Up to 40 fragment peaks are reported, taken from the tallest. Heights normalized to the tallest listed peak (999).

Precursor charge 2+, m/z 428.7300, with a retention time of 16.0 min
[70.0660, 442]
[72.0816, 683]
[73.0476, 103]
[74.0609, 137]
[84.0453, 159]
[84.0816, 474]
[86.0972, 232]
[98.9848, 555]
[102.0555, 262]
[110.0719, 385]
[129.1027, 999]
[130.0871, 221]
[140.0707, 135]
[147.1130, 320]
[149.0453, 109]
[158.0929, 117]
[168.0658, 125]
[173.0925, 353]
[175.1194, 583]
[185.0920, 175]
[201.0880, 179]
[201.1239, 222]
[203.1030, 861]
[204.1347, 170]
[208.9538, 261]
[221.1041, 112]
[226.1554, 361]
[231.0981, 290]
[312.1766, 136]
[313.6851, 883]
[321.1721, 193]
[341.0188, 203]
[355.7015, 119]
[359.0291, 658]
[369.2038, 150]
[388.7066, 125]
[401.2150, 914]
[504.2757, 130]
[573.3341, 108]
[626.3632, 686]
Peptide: TEPKPER (0.70)
Labelled peaks: imm. P at 70.0660, a1 at 74.0609, imm. E-H2O at 84.0453, imm. K-NH3 at 84.0816, imm. E at 102.0555, y1-NH3 at 158.0929, y1 at 175.1194, a2 at 203.1030, b2 at 231.0981, y5^2 at 313.6851, y6-H2O^2 at 369.2038, y3 at 401.2150, y5 at 626.3632

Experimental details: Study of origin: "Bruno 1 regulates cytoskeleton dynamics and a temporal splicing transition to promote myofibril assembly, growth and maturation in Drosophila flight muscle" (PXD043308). The sample was taken from Drosophila melanogaster. Digestion enzyme: trypsin. Instrument = Q Exactive HF; fragmentation = HCD.